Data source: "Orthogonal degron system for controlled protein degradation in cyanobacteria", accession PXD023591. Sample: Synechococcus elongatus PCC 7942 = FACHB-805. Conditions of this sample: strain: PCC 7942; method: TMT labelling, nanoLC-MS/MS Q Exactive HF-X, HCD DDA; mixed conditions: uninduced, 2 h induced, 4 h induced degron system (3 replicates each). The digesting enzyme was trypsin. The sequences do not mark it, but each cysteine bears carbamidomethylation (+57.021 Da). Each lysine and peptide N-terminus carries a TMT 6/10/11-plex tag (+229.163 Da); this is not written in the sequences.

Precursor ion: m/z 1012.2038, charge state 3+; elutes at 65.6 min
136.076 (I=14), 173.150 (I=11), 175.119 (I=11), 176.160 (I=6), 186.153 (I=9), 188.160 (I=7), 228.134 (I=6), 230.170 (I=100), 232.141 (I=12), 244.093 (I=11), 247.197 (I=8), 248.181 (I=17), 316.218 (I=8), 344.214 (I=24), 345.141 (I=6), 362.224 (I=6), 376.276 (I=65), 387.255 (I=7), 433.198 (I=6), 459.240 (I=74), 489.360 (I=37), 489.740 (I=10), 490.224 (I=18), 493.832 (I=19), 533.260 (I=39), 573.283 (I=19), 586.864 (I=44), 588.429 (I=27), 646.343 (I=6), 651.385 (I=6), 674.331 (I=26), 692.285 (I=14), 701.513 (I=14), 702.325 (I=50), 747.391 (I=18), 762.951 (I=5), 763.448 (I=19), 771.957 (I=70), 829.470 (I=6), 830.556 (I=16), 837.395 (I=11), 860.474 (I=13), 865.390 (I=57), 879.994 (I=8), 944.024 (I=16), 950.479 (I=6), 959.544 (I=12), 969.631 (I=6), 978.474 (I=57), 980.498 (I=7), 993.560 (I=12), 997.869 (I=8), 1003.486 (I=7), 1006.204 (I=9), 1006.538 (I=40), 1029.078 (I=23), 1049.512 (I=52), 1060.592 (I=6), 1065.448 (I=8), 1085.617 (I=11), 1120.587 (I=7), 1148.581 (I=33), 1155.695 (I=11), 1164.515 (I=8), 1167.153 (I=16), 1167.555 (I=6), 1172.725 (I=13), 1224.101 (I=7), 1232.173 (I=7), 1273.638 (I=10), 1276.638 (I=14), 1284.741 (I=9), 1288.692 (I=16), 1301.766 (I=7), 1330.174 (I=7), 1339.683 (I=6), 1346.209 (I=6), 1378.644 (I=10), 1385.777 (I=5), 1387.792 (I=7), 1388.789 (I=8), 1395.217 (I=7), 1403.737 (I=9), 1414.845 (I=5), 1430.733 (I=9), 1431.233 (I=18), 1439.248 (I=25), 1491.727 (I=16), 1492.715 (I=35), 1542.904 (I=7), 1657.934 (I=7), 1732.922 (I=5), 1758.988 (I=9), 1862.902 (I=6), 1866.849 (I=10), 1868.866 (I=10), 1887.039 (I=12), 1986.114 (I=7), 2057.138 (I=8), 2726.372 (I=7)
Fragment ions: y1 +K 376.276, y2 +I 489.360, y3 +V 588.429, y4 +I 701.513, y5 +E 830.556, y6++ +R 493.832, y8 +GE 1172.725, y8++ 586.864, y9 +E 1301.766, y9++ 651.385, y10 +I 1414.845, y11 +Q 1542.904, y11++ 771.957, y12 +D 1657.934, y12++ 829.470, y13 +T 1758.988, y13++ 879.994, y14 +Q 1887.039, y14++ 944.024, y15 +V 1986.114, y15++ 993.560, y16 +A 2057.138, y16++ 1029.078, y17++ +L 1085.617, y18++ +Y 1167.153, y20++ +NE 1288.692, y21++ +D 1346.209, b1 +N 344.214, b2 +D 459.240, b3 +N 573.283, b4 +E 702.325, b5 +Y 865.390, b6 +L 978.474, b7 +A 1049.512, b8 +V 1148.581, b9 +Q 1276.638, b11 +TD 1492.715, b14 +QIE 1862.902, b18++ 1167.555, b19++ +I 1224.101, b20++ +V 1273.638, b21++ +I 1330.174, y6-NH3 969.631, y8-NH3 1155.695, y9-NH3 1284.741, y11-H2O++ 762.951, y11-NH3++ 763.448, a1 316.218, a4 674.331, a5 837.395, a6 950.479, a8 1120.587, precursor-H2O+++ 1006.204, precursor-NH3+++ 1006.538, internal VQ 228.134, internal NE 244.093, internal QTD 345.141, imm Y 136.076, tag ion 230.170
Plausible peptides:
#1 NDNEYLAVQTDQIEGEREIVIK (confident)
PTMs: only the fixed ones; Theoretical neutral mass: 3033.6024 Da; Precursor mass error: -4.2 ppm; Intensity explained: 74%
Likely interfering peptide: GMDITIVTSANSDEEGR/2 at m/z 1012.49, with y1 175.119, y2 232.141, y4 490.224, b3 533.260, b4 646.343, y6 692.285, b5 747.391, b6 860.474, b7 959.544, b8 1060.592, y10 1065.448, y11 1164.515, y13 1378.644, y14 1491.727